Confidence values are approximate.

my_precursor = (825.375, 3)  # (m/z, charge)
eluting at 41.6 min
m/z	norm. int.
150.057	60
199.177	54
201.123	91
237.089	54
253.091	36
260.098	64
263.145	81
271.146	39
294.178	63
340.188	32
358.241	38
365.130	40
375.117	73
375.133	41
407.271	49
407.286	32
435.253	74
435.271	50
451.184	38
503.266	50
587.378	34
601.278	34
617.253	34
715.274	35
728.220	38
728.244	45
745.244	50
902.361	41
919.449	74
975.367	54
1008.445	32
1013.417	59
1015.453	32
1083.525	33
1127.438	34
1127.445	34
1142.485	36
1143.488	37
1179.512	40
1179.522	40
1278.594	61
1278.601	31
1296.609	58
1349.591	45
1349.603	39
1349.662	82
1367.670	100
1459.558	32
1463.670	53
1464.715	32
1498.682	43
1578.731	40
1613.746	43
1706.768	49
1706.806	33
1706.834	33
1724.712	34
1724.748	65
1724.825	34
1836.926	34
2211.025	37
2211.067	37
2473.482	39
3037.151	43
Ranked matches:
1) EPIIQNFCHDVADNQIDSGDLM: good, 90%
Modifications: none | Intensity explained: 33% | Cleavages seen: 7 of 21 | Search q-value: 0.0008 | Neutral mass: 2473.103 Da | Order not fixed by the main ion series: E1-I3, I4-V11, D13-Q15, D17-D20
Peaks accounted for: 150.057 = y1+ +M, 263.145 = y2+ +L, 340.188 = b3+ +EPI, 1296.609 = b11+, 1367.670 = b12+ +A, 1724.748 = b15+ +DNQ, 919.449 = b16++ +I, 435.253 = b4-H2O+, 1179.522 = b10-H2O+, 1278.594 = b11-H2O+, 1349.603 = b12-H2O+, 1464.715 = b13-H2O+, 1578.731 = b14-H2O+, 1706.768 = b15-H2O+, 365.130 = int(NFC), 375.117 = int(DSGD), 503.266 = int(IQNF)

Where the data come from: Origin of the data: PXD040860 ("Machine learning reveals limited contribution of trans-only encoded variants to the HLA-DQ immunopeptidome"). Biological source: Homo sapiens. HLA-DQ-bound peptides were purified with an HLA-DQ-specific antibody from 16 HLA-homozygous B lymphoblastoid cell lines covering 14 frequent HLA-DQ molecules. The data were used to train and evaluate a peptide presentation predictor and to test whether trans-only HLA-DQ alpha/beta variants contribute to the HLA-DQ immunopeptidome. Each cell line's eluate was fractionated by reversed-phase HPLC, and each fraction was run separately. The sample: run type: fraction series; strain: IHW09063; material: HLA-homozygous B lymphoblastoid cells; medium: RPMI with 15% fetal bovine serum and sodium pyruvate; extract: HLA-DQ-bound peptides (SPVL3 antibody affinity eluate); fraction: RP-HPLC fraction 25. Data were acquired on peptides that had not been treated with a protease. Data were collected on TripleTOF 5600.